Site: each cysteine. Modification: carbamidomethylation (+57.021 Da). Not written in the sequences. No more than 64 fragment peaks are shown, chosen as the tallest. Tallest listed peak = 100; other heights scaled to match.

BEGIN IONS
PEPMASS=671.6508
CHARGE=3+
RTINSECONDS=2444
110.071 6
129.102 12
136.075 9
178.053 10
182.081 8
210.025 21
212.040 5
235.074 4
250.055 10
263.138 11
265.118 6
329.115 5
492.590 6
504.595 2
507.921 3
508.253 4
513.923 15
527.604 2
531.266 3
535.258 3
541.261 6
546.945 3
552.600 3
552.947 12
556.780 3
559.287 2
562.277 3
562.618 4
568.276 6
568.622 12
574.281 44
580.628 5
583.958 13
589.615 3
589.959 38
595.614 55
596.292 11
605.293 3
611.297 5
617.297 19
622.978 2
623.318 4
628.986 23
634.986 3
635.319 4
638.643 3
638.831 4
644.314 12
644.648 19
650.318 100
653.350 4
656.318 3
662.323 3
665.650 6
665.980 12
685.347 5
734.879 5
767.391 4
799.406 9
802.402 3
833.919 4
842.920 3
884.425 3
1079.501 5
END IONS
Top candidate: LDERTPRLM[+15.9949]PDKESM[+15.9949]Y
Confidence: fairly confident, 90%
Error: -1.9 ppm; Backbone bonds with an ion: 6 of 15; Protein: Ganglioside-induced differentiation-associated protein 1 (GDAP1, Q8TB36); Residues: 102-117; Taxon: Homo sapiens
Fragment assignments: y1 (182.081), y2 (329.115), y13^3+ (552.600), y14^3+ (595.614), b12^2+ (734.879), b13^2+ (799.406), b14^2+ (842.920), y2-64 (265.118), b11-17^2+ (662.323), b14-18^2+ (833.919), prec-64^3+ (650.318), prec-18^3+ (665.650), prec-17^3+ (665.980), immonium Y (136.075)

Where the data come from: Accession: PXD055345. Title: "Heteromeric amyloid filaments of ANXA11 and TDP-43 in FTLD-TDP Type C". Sample species: Homo sapiens. Sample conditions: material: prefrontal cortex, sarkosyl-insoluble filament extract; clinical group: FTLD-TDP type C; extract: sarkosyl-insoluble, chymotrypsin digest; fraction: 2. Cleaved with chymotrypsin. Spectra from Q Exactive Plus, fragmentation method HCD.